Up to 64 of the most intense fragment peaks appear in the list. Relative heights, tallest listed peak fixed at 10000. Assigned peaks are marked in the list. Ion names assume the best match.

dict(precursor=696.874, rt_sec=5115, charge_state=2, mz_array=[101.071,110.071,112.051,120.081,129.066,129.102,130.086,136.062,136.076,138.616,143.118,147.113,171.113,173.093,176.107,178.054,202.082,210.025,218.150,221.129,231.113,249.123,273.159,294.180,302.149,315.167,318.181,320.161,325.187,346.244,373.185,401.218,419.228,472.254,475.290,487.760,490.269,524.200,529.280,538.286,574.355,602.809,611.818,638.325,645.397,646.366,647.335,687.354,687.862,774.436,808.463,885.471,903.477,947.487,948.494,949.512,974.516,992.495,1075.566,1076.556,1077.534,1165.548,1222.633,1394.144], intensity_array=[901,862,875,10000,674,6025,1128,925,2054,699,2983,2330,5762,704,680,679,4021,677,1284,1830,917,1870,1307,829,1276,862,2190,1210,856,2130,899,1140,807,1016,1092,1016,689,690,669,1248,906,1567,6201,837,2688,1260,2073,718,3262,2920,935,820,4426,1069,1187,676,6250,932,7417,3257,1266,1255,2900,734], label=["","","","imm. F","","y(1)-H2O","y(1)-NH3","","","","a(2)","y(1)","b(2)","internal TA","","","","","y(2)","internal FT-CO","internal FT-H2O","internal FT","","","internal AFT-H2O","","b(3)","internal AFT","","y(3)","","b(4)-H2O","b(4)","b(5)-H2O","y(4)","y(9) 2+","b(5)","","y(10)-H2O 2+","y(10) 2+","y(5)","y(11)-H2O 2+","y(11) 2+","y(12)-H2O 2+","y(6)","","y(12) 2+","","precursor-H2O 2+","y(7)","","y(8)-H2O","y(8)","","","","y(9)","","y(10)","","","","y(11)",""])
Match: VAFTAEEAVEKAK (confident)
Mods: none; Elemental formula: C62H101N15O21; Calculated monoisotopic mass: 1391.7296 Da; Share of listed intensity explained: 74%; Source protein: Succinate--CoA ligase [ADP-forming] subunit beta (sucC, P66871); Position in protein: 24-36; Observed mass: 1391.733 Da; Order not fixed by the main ion series: none

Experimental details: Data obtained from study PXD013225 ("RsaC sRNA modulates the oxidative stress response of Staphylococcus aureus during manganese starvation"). The biological material was derived from Staphylococcus aureus. Experimental condition: material: cytoplasmic proteins; method: label-free nanoLC-MS/MS. Proteins were proteolysed with trypsin.